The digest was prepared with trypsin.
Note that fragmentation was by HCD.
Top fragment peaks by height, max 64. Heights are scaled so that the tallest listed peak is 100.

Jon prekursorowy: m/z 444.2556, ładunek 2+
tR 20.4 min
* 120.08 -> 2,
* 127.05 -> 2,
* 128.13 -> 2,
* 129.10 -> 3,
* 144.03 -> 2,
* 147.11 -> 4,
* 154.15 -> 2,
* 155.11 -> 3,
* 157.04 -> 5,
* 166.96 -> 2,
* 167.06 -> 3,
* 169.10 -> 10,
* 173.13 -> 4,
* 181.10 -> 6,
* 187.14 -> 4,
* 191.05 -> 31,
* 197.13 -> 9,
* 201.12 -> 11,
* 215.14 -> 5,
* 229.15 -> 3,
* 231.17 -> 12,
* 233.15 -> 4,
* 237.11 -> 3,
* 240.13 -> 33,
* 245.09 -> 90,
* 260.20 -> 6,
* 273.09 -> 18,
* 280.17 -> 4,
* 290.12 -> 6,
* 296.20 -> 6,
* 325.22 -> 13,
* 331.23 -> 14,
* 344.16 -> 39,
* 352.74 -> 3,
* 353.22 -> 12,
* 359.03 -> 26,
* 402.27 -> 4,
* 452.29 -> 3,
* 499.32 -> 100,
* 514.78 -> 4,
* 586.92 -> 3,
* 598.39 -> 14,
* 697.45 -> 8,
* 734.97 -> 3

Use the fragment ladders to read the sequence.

The precursor sits at m/z 444.2556 with charge 2+, so the neutral mass is 886.497 Da.

Take water plus a proton (19.018) as the start and read the y series from the C-terminus:
y1 147.11: +128.09 = K
y2 260.20: +113.09 = L/I
y3 331.23: +71.03 = A
y4 402.27: +71.04 = A
y5 499.32: +97.05 = P
y6 598.39: +99.07 = V
End of the y ladder to MH+: 289.11 = a gap (residues unknown)

The b series is read from the N-terminus and starts from a proton (1.007):
b1 191.05: +190.04 = M(+15.99) with the terminal +43.01
b2 290.12: +99.07 = V

Sequence matched: [Carbamyl]-M[Oxidation]VVPAALK (theoretical mass 886.495 Da). The masses do not tell L from I, so that choice is not read from the ladders.

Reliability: 99%
Ion assignments:
147.11  y1 +K
260.20  y2 +L
331.23  y3 +A
402.27  y4 +A
499.32  y5 +P
598.39  y6 +V
191.05  b1 +[Carbamyl]-M[Oxidation]
290.12  b2 +V
129.10  y1-H2O
240.13  internal PAA
296.20  internal VVP
353.22  internal PAAL